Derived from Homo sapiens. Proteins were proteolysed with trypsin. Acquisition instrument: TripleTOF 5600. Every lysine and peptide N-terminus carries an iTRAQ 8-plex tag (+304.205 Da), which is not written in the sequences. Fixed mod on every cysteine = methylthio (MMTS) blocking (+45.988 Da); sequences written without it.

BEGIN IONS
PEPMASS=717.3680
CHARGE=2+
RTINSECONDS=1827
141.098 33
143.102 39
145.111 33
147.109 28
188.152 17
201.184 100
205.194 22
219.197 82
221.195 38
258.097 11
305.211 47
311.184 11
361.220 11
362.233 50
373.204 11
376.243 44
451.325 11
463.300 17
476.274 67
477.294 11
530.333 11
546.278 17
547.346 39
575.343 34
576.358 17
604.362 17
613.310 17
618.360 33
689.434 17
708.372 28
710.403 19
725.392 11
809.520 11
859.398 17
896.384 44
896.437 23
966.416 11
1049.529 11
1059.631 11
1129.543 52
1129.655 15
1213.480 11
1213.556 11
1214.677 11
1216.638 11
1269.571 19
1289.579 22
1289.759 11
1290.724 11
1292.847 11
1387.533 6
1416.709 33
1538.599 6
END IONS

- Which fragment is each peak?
  451.33	y1 +K
710.40	y4 +GDS
859.40	y5 +C
362.23	b1 +G
476.27	b2 +N
575.34	b3 +V
896.38	b6 +CGD
547.35	a3
708.37	precursor-H2O²⁺
305.21	intact tag

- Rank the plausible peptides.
  GNVCGDSK
Match probability: 99%

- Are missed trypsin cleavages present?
  Missed cleavages: none.

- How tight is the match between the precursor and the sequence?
  By calculation the m/z is 717.3705, which means an error of -3.4 ppm.